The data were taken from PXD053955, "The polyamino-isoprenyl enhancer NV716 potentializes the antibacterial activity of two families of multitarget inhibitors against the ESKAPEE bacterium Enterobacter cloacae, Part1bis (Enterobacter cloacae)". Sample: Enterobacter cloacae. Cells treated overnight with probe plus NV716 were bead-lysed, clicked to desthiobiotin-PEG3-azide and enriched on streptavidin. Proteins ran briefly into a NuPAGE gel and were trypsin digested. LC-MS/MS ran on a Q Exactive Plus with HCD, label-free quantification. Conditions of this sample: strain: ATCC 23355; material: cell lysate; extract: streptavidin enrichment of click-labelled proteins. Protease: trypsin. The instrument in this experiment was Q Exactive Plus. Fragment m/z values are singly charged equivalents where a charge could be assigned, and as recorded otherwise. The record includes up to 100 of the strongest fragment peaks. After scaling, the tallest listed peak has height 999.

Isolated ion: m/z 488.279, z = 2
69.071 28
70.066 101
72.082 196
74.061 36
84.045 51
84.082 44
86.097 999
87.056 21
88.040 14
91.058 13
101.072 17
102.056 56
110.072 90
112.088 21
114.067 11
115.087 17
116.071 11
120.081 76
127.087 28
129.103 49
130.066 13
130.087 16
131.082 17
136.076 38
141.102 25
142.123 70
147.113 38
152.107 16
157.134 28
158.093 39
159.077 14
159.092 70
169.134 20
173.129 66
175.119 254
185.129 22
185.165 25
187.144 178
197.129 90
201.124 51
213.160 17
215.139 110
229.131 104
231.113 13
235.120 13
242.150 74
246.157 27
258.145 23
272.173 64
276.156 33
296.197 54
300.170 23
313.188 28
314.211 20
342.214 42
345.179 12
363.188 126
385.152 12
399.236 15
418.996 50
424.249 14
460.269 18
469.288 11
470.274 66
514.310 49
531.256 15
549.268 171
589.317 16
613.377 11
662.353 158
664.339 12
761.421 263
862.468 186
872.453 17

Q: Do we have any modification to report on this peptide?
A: No modification to report.

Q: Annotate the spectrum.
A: 147.11 is y1, 276.16 is y2, 363.19 is y3, 549.27 is y4, 662.35 is y5, 761.42 is y6, 862.47 is y7, 215.14 is b2, 314.21 is b3, 613.38 is b5, 129.10 is y1-H2O, 130.09 is y1-NH3, 258.15 is y2-H2O, 345.18 is y3-H2O, 531.26 is y4-H2O, 197.13 is b2-H2O, 296.20 is b3-H2O, 187.14 is a2, 173.13 is internal-TV-CO, 185.17 is internal-VL-CO, 201.12 is internal-TV, 213.16 is internal-VL, 300.17 is internal-LW, 72.08 is Imm-V, 74.06 is Imm-T, 84.05 is Imm-E-H2O, 84.08 is Imm-K-NH3, 86.10 is Imm-L/I, 102.06 is Imm-E, 159.09 is Imm-W

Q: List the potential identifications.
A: ITVLWSEK (0.99)